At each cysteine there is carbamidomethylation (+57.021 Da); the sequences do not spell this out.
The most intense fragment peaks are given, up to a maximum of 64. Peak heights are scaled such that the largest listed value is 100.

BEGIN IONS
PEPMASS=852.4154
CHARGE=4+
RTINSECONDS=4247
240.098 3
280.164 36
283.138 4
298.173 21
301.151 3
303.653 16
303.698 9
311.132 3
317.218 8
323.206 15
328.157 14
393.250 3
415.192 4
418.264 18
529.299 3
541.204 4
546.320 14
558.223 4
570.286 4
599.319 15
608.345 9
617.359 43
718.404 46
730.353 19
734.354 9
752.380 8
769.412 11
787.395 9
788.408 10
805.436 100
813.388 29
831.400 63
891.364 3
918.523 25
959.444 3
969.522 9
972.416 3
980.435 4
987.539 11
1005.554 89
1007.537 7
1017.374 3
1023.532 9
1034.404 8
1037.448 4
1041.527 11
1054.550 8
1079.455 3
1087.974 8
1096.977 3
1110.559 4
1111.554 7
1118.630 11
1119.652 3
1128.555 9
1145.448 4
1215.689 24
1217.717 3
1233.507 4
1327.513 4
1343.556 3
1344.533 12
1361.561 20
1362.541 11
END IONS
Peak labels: 280.164 = PIS-H2O internal, 283.138 = TAQ-H2O internal, 298.173 = PIS internal, 301.151 = TAQ internal, 311.132 = b3-NH3, 317.218 = y3, 323.206 = PPK internal, 328.157 = b3, 415.192 = b4, 418.264 = y4, 529.299 = y5-NH3, 546.320 = y5, 599.319 = PPKFE internal, 608.345 = y12(2+), 617.359 = y6, 718.404 = y7, 730.353 = PPKFEM internal, 734.354 = PKFEMT internal, 788.408 = y8-NH3, 805.436 = y8, 891.364 = b9, 918.523 = y9, 980.435 = b18(2+), 987.539 = y10-H2O, 1005.554 = y10, 1023.532 = y19(2+), 1037.448 = b19-NH3(2+), 1087.974 = b20-NH3(2+), 1118.630 = y11, 1215.689 = y12, 1233.507 = b12, 1343.556 = b13-H2O, 1344.533 = b13-NH3, 1361.561 = b13
Best hit: AQQSSSSQSNNNQPPKFEMTPISLSTAQTVAK [very high]
Modifications: none
Formula: C142H232N42O53S
Calculated mass: 3405.6471 Da
Mass error: -4.3 ppm
Bond coverage: 16 of 31
Protein match: ABC transporter permease (IGS65_002785, A0AAX1K4W8)
Residues: 70-101
Neutral mass: 3405.632 Da
Order not fixed by the main ion series: A1-Q3, S5-S9, P14-E18, M19-T20, V30-K32

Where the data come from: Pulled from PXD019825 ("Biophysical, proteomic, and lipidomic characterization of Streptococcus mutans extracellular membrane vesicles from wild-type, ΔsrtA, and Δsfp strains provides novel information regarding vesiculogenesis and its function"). The sample derives from Streptococcus mutans serotype C. Recorded for this sample: material: cytoplasmic membrane; medium: Terleckyj defined medium; genotype: wild type. The peptides result from digestion with trypsin. Spectra were acquired on Q Exactive HF.